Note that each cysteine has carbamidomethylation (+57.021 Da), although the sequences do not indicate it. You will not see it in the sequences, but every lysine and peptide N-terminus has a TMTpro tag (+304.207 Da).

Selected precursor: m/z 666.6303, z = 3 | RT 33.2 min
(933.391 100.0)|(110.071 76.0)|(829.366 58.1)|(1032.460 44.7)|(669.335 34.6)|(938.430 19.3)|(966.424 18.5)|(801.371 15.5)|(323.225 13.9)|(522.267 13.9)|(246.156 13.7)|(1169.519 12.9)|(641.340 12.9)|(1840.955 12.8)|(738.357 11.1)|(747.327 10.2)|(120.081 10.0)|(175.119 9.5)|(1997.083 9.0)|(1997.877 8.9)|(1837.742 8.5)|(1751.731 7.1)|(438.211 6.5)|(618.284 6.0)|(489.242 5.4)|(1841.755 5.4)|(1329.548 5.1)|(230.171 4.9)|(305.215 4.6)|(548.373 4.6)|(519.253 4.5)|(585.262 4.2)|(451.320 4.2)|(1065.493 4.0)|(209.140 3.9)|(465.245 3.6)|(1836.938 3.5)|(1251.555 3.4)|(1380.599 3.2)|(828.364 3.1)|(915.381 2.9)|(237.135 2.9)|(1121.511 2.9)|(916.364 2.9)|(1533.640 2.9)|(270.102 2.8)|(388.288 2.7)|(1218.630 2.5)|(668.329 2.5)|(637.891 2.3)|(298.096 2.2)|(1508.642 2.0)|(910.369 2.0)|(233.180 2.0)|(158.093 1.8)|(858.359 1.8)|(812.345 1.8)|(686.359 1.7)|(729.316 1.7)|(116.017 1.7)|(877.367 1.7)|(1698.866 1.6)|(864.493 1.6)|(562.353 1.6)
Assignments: y8 = 933.391, immonium H = 110.071, b4 = 829.366, y9 = 1032.460, b3 = 669.335, a5 = 938.430, b5 = 966.424, a4 = 801.371, b2 = 522.267, y2 = 246.156, y10 = 1169.519, a3 = 641.340, y6 = 747.327, immonium F = 120.081, y1 = 175.119, p = 1997.877, y5 = 618.284, y4 = 489.242, y11 = 1329.548, tag ion = 305.215, y10(2+) = 585.262, b6 = 1065.493, internal HV-CO = 209.140, b1 = 465.245, b8 = 1251.555, b9 = 1380.599, y8-H2O = 915.381, internal HV = 237.135, y8-NH3 = 916.364, y13 = 1533.640, internal CH-CO = 270.102, internal CH = 298.096, y1-NH3 = 158.093, y7-H2O = 858.359, b11(2+) = 812.345, y6-H2O = 729.316
First choice: CGFCHVGEEENEAR (99%)
PTMs: only the fixed ones; Chemical formula: C75[13C]7H125N23[15N]2O29S2; Monoisotopic mass: 1996.8692 Da; Bond coverage: 12 of 13; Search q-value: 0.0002; Organism: Rattus norvegicus; Residues the ladder does not order: G7-E8

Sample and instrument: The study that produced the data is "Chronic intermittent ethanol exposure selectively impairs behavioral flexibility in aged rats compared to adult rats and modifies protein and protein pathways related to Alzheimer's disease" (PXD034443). The sample is from Rattus norvegicus. Sample conditions: material: hippocampus; time: young adult (8 weeks old at start); tmt mix: ethanol gavage and water gavage rats; fraction: 11. Enzyme used for proteolysis: trypsin. Acquisition was done on Q Exactive HF.